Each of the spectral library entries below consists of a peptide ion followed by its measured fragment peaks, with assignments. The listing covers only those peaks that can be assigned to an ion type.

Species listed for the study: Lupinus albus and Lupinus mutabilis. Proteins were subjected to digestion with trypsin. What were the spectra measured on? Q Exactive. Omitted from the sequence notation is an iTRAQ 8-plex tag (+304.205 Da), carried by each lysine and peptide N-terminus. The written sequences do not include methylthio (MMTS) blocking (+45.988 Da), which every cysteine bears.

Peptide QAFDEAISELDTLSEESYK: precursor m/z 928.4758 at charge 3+
    1079.559 / 0.608 b7
    1046.524 / 0.573 y6
    966.484 / 0.859 b6
    959.493 / 0.219 y5
    895.442 / 0.236 b5
    830.460 / 0.266 y4
    701.411 / 0.327 y3
    504.313 / 0.114 b2
    451.317 / 1.000 y1
    433.268 / 0.189 b1
    305.210 / 0.272 whole tag
    136.078 / 0.425 imm Y
Confidence in the match: very high

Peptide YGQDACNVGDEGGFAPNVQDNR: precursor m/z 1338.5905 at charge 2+
    2208.870 / 0.288 y21
    2023.792 / 0.110 y19
    1908.785 / 0.404 y18
    1834.760 / 0.238 b15
    1763.700 / 0.141 b14
    1688.764 / 0.128 y16
    1475.644 / 0.502 y14
    1418.638 / 0.091 y13
    1373.568 / 0.358 b10
    1330.078 / 0.680 precursor-NH3++
    1303.604 / 0.656 y12
    1285.582 / 0.097 y12-H2O
    1258.528 / 0.121 b9
    1201.524 / 0.255 b8
    1174.559 / 0.430 y11
    1117.527 / 0.112 y10
    1102.454 / 0.316 b7
    1060.511 / 0.096 y9
    913.451 / 0.281 y8
    842.413 / 0.830 y7
    839.415 / 0.188 b5
    825.384 / 0.119 y7-NH3
    768.381 / 0.714 b4
    653.354 / 0.205 b3
    532.250 / 0.205 y4
    525.296 / 0.161 b2
    468.275 / 0.631 b1
    440.281 / 0.189 a1
    404.193 / 0.110 y3
    311.173 / 0.064 int(PNV)
    305.210 / 0.117 whole tag
    289.164 / 1.000 y2
    272.137 / 0.140 y2-NH3
    175.122 / 0.220 y1
    136.079 / 0.024 imm Y
Confidence in the match: very high

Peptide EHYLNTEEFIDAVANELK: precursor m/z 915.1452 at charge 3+
    1695.799 / 0.033 b11
    1467.698 / 0.100 b9
    1320.643 / 0.142 b8
    1191.592 / 0.088 b7
    1062.540 / 0.042 b6
    961.506 / 0.100 b5
    883.929 / 0.235 b12++
    848.411 / 0.822 b11++
    839.407 / 0.111 b11-H2O++
    790.895 / 0.108 b10++
    734.359 / 0.704 b9++
    725.347 / 0.083 b9-H2O++
    706.383 / 0.033 a3
    693.442 / 0.131 y3
    660.823 / 1.000 b8++
    651.814 / 0.138 b8-H2O++
    596.304 / 0.296 b7++
    587.296 / 0.116 b7-H2O++
    571.309 / 0.164 b2
    564.401 / 0.151 y2
    531.779 / 0.077 b6++
    522.774 / 0.112 b6-H2O++
    481.257 / 0.112 b5++
    451.318 / 0.360 y1
    434.255 / 0.113 b1
    424.236 / 0.033 b4++
    367.692 / 0.053 b3++
    360.142 / 0.029 int(TEE)
    305.212 / 0.065 whole tag
    300.157 / 0.028 int(IDA)
    231.098 / 0.018 int(TE)
    229.120 / 0.039 int(ID)
    136.078 / 0.086 imm Y
Confidence in the match: high

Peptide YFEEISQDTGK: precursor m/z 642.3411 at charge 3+
    1055.541 / 0.102 b6-H2O
    986.513 / 0.260 b5
    958.516 / 0.113 a5
    939.506 / 0.134 y6
    873.429 / 1.000 b4
    845.437 / 0.106 a4
    744.389 / 0.447 b3
    724.415 / 0.352 y4
    706.403 / 0.102 y4-H2O
    615.344 / 0.266 b2
    609.385 / 0.374 y3
    508.340 / 0.704 y2
    468.276 / 0.509 b1
    331.126 / 0.101 int(SQD)
    305.212 / 0.281 whole tag
    136.078 / 0.497 imm Y
Confidence in the match: very high